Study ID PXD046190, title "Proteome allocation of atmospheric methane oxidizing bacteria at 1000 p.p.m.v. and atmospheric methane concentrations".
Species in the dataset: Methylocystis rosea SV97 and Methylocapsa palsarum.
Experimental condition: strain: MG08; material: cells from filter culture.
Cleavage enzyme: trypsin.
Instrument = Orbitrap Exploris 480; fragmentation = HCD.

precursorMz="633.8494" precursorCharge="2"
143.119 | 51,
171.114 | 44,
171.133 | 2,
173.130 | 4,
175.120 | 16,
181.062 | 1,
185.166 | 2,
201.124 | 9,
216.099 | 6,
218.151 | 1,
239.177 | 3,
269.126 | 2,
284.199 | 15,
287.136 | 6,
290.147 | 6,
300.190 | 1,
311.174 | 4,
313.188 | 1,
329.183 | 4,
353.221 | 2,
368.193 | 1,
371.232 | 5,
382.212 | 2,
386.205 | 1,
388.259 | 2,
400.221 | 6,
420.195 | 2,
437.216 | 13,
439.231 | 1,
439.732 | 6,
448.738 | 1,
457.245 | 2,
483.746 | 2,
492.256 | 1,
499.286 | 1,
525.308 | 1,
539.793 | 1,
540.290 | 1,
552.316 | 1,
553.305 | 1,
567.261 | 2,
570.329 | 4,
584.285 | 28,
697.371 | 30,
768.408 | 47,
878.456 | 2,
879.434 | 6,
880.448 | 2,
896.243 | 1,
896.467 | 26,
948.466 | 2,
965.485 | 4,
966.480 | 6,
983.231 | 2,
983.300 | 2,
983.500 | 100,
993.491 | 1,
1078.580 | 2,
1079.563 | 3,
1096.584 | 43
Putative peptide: AVISQALFFDR (firm, 99%)
Modified residues: none | Molecular formula: C59H91N15O16 | Calculated monoisotopic mass: 1265.6768 Da | Matched intensity: 94% | Bonds covered: 9 of 10 | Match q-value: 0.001 | Source protein: Response regulator receiver domain-containing protein (SAMN05444581_101443, A0A1I3WA31) | Protein's organism: Methylocapsa palsarum
Interpreted peaks: 143.12 (a2); 171.11 (b2); 173.13 (internal IS-CO); 175.12 (y1); 201.12 (internal IS); 216.10 (internal SQ); 269.13 (internal SQA-H2O); 284.20 (b3); 287.14 (internal SQA); 290.15 (y2); 311.17 (internal ISQ-H2O); 313.19 (internal QAL); 329.18 (internal ISQ); 353.22 (b4-H2O); 371.23 (b4); 400.22 (internal ISQA); 420.20 (y3-NH3); 437.22 (y3); 439.73 (y7-H2O 2+); 448.74 (y7 2+); 492.26 (y8 2+); 499.29 (b5); 539.79 (y9-H2O 2+); 540.29 (y9-H2O 2+ isotope); 552.32 (b6-H2O); 553.31 (b6-NH3); 567.26 (y4-NH3); 570.33 (b6); 584.29 (y4); 697.37 (y5); 768.41 (y6); 878.46 (y7-H2O); 879.43 (y7-NH3); 896.47 (y7); 965.49 (y8-H2O); 966.48 (y8-NH3); 983.50 (y8); 1078.58 (y9-H2O); 1079.56 (y9-NH3); 1096.58 (y9)